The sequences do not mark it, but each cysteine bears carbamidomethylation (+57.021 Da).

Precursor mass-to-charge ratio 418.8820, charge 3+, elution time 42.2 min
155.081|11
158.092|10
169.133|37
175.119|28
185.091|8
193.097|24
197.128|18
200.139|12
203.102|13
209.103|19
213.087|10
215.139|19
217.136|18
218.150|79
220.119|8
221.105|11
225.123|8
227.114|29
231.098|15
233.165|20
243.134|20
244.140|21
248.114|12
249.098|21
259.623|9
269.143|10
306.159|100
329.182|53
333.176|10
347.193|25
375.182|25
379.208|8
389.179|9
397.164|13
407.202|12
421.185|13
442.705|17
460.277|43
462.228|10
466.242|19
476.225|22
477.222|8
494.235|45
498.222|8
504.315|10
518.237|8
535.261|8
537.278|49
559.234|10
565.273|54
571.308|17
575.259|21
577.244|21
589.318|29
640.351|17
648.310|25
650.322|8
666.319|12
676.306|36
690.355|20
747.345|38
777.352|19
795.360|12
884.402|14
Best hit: SRYSATEIEAK
Probability: 99%
PTMs: none
Molecular formula: C53H87N15O20
Monoisotopic mass: 1253.6252 Da
Precursor error: -0.8 ppm
Matched intensity: 44%
Bonds covered: 8 of 10
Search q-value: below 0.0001
Protein: Leucine--tRNA ligase (leuS, Q5LMY0)
Protein positions: 2-12
Protein's organism: Ruegeria pomeroyi
Neutral mass: 1253.624 Da
Peak annotations:
218.15: y2 +AK
347.19: y3 +E
460.28: y4 +I
589.32: y5 +E
244.14: b2 +SR
407.20: b3 +Y
494.24: b4 +S
565.27: b5 +A
666.32: b6 +T
795.36: b7 +E
200.14: y2-18
329.18: y3-18
571.31: y5-18
227.11: b2-17
476.23: b4-18
648.31: b6-18
777.35: b7-18
389.18: b7-18^2
379.21: a3
466.24: a4
537.28: a5
Looks chimeric with: LMQHATGPDMR [z=3] - y1 175.12, y2 306.16, y3 421.19, y4 518.24, y5 575.26, y6 676.31, y7 747.35, y8 884.40

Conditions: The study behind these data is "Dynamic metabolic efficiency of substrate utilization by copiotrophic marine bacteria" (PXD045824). Species in the dataset: Alteromonas macleodii and Ruegeria pomeroyi DSS-3. The sample: strain: DSS-3; material: cells; medium: acetate. enzyme=trypsin. Run on Orbitrap Fusion.